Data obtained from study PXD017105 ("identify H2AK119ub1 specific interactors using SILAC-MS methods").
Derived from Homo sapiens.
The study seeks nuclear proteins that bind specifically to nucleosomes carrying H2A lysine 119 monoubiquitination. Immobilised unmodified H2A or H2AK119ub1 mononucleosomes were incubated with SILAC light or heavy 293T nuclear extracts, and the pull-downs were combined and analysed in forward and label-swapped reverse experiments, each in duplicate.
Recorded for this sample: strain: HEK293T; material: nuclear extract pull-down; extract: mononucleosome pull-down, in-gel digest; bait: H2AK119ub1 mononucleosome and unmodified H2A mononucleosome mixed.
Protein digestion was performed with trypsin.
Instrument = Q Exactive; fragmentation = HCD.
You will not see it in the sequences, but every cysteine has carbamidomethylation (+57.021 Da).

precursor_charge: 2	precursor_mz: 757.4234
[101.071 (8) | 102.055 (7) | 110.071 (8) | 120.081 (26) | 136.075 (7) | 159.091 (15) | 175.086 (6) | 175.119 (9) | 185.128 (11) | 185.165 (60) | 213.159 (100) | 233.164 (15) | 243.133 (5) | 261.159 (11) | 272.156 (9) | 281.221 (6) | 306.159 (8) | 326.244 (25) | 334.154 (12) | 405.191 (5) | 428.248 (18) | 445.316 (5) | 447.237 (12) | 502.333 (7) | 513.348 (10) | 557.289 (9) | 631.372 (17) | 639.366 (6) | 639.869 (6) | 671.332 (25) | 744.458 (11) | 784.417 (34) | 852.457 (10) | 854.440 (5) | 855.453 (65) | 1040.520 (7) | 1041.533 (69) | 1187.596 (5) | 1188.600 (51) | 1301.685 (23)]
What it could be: {"LVIFWALNEGVSR[+10.0083]": 0.99}
Monoisotopic mass: 1512.8328 Da
Mass error: -0.4 ppm
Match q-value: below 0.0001
Organism: Homo sapiens
Neutral mass: 1512.832 Da
Stretches of unproven order: L1-V2, G10-V11
Fragment annotation: immonium E at 102.055, immonium F at 120.081, immonium W at 159.091, y1+ at 185.128, a2+ at 185.165, b2+ at 213.159, int. IF-CO at 233.164, int. IF at 261.159, y2+ at 272.156, int. FW-CO at 306.159, b3+ at 326.244, int. FW at 334.154, int. FWA at 405.191, y4+ at 428.248, int. IFW at 447.237, y5+ at 557.289, y6+ at 671.332, y7+ at 784.417, y8+ at 855.453, y9+ at 1041.533, y10+ at 1188.600, y11+ at 1301.685